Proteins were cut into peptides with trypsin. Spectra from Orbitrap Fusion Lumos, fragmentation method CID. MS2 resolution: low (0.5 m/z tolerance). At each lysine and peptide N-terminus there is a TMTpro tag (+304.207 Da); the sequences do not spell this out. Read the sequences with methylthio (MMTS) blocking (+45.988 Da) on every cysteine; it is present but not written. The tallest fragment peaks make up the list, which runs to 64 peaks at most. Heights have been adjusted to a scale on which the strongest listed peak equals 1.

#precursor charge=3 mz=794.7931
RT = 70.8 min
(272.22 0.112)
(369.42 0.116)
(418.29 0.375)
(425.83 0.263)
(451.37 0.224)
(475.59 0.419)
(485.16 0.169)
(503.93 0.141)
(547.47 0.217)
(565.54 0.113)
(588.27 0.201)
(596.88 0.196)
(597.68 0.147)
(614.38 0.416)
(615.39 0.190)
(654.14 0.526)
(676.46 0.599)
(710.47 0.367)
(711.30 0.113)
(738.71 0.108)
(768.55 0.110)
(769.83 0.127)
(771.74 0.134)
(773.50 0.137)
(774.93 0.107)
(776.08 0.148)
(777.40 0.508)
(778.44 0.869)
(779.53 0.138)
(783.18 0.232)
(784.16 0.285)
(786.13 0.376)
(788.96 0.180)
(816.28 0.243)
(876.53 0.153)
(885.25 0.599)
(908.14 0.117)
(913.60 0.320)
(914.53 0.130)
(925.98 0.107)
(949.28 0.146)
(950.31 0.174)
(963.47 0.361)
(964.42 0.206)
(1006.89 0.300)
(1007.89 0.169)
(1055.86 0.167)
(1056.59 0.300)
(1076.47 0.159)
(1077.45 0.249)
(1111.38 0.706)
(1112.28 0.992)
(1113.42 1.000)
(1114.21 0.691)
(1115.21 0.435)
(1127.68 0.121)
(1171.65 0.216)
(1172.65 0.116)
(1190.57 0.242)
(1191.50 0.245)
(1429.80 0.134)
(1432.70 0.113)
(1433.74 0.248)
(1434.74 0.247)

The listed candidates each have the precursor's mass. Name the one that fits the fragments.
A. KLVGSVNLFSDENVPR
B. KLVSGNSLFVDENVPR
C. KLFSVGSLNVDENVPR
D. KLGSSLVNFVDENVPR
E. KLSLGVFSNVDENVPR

Selected: A, KLVGSVNLFSDENVPR.

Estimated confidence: almost certain
Assigned peaks: 272.22 [y2], 369.42 [b1++], 425.83 [b2++], 475.59 [b3++], 485.16 [y4], 503.93 [b4++], 547.47 [b5++], 596.88 [b6++], 614.38 [y5], 615.39 [y5 iso1], 654.14 [b7++], 710.47 [b8++], 784.16 [b9++], 788.96 [parent-H2O+++], 816.28 [y7], 885.25 [b11++], 963.47 [y8], 964.42 [y8 iso1], 1006.89 [b13++ or b4], 1056.59 [b14++], 1076.47 [y9], 1190.57 [y10], 1433.74 [y13], 1434.74 [y13 iso1]